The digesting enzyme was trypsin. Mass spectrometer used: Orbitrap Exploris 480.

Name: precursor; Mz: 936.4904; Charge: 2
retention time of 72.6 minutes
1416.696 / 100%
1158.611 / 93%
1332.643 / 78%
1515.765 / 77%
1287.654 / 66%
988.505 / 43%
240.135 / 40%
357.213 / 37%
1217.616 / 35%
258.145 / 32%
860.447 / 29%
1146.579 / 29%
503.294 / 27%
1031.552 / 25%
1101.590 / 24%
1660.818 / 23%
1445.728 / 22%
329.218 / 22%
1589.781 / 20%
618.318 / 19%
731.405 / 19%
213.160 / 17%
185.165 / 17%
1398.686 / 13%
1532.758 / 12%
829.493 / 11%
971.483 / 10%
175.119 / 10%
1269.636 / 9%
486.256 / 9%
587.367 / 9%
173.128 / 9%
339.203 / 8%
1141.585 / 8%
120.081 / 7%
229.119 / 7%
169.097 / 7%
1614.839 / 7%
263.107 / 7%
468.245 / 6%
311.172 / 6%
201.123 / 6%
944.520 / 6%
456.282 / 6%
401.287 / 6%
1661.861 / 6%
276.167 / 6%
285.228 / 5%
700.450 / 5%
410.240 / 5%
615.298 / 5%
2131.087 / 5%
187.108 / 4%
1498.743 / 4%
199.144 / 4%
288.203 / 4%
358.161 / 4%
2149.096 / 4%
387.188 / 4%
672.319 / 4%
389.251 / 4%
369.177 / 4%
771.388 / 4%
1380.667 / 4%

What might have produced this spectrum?
VSAVVEEGLQEIDNLTR
Chance of being right: 0.99
Next best: none found

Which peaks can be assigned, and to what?
  169.097 b2-H2O
  175.119 y1
  187.108 b2
  199.144 int(VV)
  201.123 int(VE-CO)
  229.119 int(VE)
  240.135 b3-H2O
  258.145 b3
  276.167 y2
  329.218 a4
  339.203 b4-H2O
  357.213 b4
  358.161 int(VEE)
  389.251 y3
  456.282 b5
  503.294 y4
  618.318 y5
  731.405 y6
  771.388 b8
  860.447 y7
  971.483 y8-NH3
  988.505 y8
  1101.590 y9
  1158.611 y10
  1269.636 y11-H2O
  1287.654 y11
  1398.686 y12-H2O
  1416.696 y12
  1498.743 y13-NH3
  1515.765 y13
  1614.839 y14